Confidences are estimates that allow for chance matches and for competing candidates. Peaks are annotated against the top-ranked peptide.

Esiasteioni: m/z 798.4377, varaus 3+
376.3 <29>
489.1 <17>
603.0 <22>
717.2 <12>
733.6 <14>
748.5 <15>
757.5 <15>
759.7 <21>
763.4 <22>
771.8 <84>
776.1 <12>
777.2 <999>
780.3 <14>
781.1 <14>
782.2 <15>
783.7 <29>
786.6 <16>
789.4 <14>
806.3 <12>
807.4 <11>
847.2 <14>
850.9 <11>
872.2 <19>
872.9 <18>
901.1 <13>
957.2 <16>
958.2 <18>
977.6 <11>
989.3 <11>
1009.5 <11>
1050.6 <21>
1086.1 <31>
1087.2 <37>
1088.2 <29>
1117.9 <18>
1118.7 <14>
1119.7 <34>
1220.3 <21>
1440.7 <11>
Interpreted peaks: 376.3: y1 | 603.0: y6^2+ | 759.7: y9^2+
Top hit: [TMT6plex]-WSM[Oxidation]PELAEVEENK[TMT6plex]K[TMT6plex] [90%]
Mods: a TMT 6/10/11-plex tag on the N-terminus, oxidation on M3, a TMT 6/10/11-plex tag on K13 and a TMT 6/10/11-plex tag on K14 | Calculated monoisotopic mass: 2392.2917 Da | Share of listed intensity explained: 4% | Backbone bonds with an ion: 3 of 13 | Protein match: Chromodomain-helicase-DNA-binding protein 4 (CHD4, Q14839) | Observed mass: 2392.291 Da | Order not fixed by the main ion series: W1-E5, L6-E8, V9-K13

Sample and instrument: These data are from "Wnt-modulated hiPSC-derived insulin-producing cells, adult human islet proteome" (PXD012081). Derived from Homo sapiens. Digestion enzyme: trypsin. The instrument was Orbitrap Fusion, and the fragmentation method was CID. Low-resolution MS/MS; allow 0.5 m/z on fragment masses.